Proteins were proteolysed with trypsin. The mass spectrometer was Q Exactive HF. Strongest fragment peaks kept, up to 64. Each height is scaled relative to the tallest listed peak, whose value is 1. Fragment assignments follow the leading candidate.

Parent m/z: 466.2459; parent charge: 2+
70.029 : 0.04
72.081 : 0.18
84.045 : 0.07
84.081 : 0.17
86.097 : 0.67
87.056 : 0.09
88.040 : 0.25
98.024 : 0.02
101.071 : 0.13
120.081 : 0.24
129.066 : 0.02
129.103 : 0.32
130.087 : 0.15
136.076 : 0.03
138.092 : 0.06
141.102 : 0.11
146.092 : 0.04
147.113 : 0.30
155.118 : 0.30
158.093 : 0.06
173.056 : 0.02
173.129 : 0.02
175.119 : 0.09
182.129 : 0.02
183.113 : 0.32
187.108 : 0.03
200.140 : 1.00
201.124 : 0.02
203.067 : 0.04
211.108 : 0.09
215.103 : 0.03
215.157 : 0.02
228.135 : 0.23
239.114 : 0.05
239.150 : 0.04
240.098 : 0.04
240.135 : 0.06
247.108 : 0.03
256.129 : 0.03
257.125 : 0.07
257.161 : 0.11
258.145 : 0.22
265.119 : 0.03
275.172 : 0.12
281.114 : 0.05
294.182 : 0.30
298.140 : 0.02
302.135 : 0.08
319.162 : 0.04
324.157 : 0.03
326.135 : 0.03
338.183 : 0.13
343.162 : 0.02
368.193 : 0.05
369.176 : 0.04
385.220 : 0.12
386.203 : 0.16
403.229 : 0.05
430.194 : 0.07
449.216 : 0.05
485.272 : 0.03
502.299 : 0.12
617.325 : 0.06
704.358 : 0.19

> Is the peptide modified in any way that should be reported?
No modifications to list.

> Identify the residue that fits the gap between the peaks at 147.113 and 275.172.
With a residue mass of 128.059, glutamine (Q) matches the gap of 128.059.

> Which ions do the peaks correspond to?
147.113 y1 +K
275.172 y2 +Q
502.299 y4 +QV
617.325 y5 +D
258.145 b2 +KE
430.194 b4 +GD
129.103 y1-H2O
130.087 y1-NH3
257.161 y2-H2O
485.272 y4-NH3
240.135 b2-H2O
298.140 b3-NH3
72.081 imm(V)
84.045 imm(E-H2O)
84.081 imm(K-NH3)
88.040 imm(D)
101.071 imm(Q)

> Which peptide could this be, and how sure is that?
KEGDQVQK
Est. probability: 0.95
Also possible: KEGDVQQK (confidence 0.05)
These differ by one swap of neighbours.

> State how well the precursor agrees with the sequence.
From the calculated m/z, 466.2458, an error of +0.2 ppm follows.

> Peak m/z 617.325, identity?
The ion at m/z 617.325 is y5, corresponding to the last 5 residues (DQVQK), charge 1+.

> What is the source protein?
Uncharacterized protein (A0A0U4WAB4), residues 127 to 134.

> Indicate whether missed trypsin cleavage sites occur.
It contains 1, located after K1.